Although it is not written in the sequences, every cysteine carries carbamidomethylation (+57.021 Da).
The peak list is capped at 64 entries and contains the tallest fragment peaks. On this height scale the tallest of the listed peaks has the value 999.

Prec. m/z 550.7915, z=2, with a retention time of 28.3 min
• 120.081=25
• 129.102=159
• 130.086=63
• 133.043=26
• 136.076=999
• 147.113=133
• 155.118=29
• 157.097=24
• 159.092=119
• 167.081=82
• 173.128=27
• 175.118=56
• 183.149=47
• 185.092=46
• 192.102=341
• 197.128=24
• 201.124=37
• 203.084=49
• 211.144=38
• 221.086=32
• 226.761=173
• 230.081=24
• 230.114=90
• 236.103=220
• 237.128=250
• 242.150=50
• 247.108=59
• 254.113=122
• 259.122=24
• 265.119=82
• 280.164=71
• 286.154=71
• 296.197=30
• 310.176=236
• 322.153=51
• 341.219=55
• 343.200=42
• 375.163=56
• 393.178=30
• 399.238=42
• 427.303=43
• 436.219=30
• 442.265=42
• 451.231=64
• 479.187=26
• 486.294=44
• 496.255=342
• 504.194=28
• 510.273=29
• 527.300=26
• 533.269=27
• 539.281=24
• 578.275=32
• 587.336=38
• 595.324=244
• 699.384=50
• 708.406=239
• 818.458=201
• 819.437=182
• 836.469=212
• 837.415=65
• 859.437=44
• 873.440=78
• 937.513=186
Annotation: 147.113 -> y1; 310.176 -> y2; 496.255 -> y3; 595.324 -> y4; 708.406 -> y5; 836.469 -> y6; 937.513 -> y7; 265.119 -> b2; 393.178 -> b3; 129.102 -> y1-H2O; 130.086 -> y1-NH3; 819.437 -> y6-NH3; 247.108 -> b2-H2O; 375.163 -> b3-H2O; 230.114 -> internal-TQ; 242.150 -> internal-QI; 286.154 -> internal-VW; 341.219 -> internal-QIV; 343.200 -> internal-TQI; 399.238 -> internal-IVW; 442.265 -> internal-TQIV; 527.300 -> internal-QIVW; 136.076 -> immonium Y; 159.092 -> immonium W
Proposed peptide: YTQIVWYK [firm]
Molecular formula: C55H77N11O13 | Precursor mass error: -1.6 ppm | From protein: BATXCRISP1 (A0A1L8D673) | Observed mass: 1099.568 Da

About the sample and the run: Recorded for this sample: material: venom (pooled per species); extract: in-solution tryptic digest (FASP); setting: wild-caught, Amazon rainforest. For digestion, trypsin was used. Instrument | Orbitrap Exploris 480.